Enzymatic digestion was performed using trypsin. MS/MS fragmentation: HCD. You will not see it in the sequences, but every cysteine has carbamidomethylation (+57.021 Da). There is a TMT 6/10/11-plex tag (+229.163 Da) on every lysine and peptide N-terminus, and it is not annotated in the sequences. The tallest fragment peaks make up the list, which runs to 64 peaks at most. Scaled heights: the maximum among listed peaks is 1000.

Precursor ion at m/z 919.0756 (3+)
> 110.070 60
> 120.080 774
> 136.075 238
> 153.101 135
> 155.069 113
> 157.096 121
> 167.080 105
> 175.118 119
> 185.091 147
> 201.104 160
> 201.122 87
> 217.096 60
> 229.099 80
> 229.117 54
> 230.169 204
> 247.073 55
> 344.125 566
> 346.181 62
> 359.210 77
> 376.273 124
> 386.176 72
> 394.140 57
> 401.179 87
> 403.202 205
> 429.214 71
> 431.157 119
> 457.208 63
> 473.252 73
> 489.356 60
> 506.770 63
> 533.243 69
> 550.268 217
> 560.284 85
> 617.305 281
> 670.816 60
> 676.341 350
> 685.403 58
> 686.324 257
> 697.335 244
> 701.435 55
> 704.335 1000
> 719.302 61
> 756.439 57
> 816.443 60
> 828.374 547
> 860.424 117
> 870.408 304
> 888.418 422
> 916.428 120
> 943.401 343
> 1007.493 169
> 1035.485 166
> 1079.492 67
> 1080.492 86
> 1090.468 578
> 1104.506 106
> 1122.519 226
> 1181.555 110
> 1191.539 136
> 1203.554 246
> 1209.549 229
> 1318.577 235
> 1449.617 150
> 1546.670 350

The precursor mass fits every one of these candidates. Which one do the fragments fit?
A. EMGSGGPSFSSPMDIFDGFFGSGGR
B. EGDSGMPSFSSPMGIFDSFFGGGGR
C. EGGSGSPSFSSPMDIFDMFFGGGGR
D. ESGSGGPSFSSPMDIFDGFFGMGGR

Which one? C, EGGSGSPSFSSPMDIFDMFFGGGGR.

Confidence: firm
Peaks accounted for:
| m/z | ion |
|---|---|
| 704.335 | b6 |
| 120.080 | immonium F |
| 1090.468 | y10 |
| 344.125 | internal PMD |
| 828.374 | y8 |
| 888.418 | b8 |
| 1546.670 | y14 |
| 676.341 | a6 |
| 943.401 | y9 |
| 870.408 | b8-H2O |
| 617.305 | b5 |
| 686.324 | b6-H2O |
| 1203.554 | y11 |
| 697.335 | y7 |
| 1318.577 | y12 |
| 1209.549 | b11 |
| 1122.519 | b10 |
| 550.268 | y6 |
| 403.202 | y5 |
| 230.169 | whole tag |
| 1007.493 | a9 |
| 1035.485 | b9 |
| 201.104 | internal PM-CO |
| 1449.617 | y13 |
| 185.091 | internal SP |
| 1191.539 | b11-H2O |
| 157.096 | internal SP-CO |
| 175.118 | y1 |
| 431.157 | internal SPMD |
| 860.424 | a8 |
| 1181.555 | a11 |
| 1104.506 | b10-H2O |
| 167.080 | internal SP-H2O |
| 201.122 | internal DI-CO |
| 560.284 | b4 |
| 229.099 | internal PM |
| 359.210 | b1 |
| 473.252 | b3 |
| 386.176 | y5-NH3 |
| 533.243 | y6-NH3 |
| 457.208 | internal PMDI |
| 346.181 | y4 |
| 719.302 | internal PMDIFD |
| 394.140 | internal FDM |
| 247.073 | internal MD |
| 229.117 | internal DI |